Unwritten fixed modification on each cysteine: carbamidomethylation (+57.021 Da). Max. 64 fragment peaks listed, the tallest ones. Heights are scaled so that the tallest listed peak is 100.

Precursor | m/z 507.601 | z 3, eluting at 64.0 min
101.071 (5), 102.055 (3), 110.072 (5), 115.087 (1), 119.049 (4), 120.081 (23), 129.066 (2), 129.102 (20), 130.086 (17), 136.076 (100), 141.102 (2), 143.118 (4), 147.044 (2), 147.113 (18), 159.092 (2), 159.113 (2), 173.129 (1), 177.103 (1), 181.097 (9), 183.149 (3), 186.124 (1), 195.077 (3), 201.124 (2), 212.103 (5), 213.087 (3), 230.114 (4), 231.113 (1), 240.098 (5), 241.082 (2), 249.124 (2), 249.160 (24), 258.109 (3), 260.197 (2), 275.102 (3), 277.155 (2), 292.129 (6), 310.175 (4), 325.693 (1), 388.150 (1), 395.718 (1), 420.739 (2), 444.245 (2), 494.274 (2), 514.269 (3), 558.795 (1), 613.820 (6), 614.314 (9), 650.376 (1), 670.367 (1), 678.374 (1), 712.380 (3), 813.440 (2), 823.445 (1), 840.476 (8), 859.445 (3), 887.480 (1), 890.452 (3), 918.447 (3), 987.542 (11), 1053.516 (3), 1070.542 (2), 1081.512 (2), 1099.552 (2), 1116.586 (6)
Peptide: LYQEFGIRGFYK
Match confidence: almost certain
Modifications: none; Elemental formula: C74H105N17O18; Share of listed intensity explained: 76%; Cleavages seen: 8 of 11; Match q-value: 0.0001; Protein match: Mitochondrial carnitine/acylcarnitine carrier protein (Slc25a20, Q9Z2Z6); Species: Mus musculus; Measured neutral mass: 1519.781 Da
Peak identities: y1 (147.113); y2 (310.175); y4 (514.269); y5 (670.367); y7 (840.476); y7 2+ (420.739); y8 (987.542); y8 2+ (494.274); y9 (1116.586); y9 2+ (558.795); b2 (277.155); y1-H2O (129.102); y1-NH3 (130.086); y4-NH3 2+ (249.124); y7-NH3 (823.445); y9-NH3 (1099.552); y10-H2O 2+ (613.820); y10-NH3 2+ (614.314); a2 (249.160); internal QE-CO (230.114); internal QE-H2O (240.098); internal QE (258.109); internal YQ (292.129); imm. Q (101.071); imm. E (102.055); imm. F (120.081); imm. Y (136.076)

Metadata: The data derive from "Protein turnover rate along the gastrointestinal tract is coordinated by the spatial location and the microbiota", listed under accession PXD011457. Sample source (organism): Mus musculus. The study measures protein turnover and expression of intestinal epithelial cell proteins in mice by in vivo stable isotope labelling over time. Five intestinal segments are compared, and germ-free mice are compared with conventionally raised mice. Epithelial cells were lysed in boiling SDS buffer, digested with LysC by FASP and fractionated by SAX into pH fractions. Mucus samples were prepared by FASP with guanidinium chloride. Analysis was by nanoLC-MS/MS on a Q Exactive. Recorded for this sample: fraction: SAX fraction pH 3. Peptides were fragmented with HCD.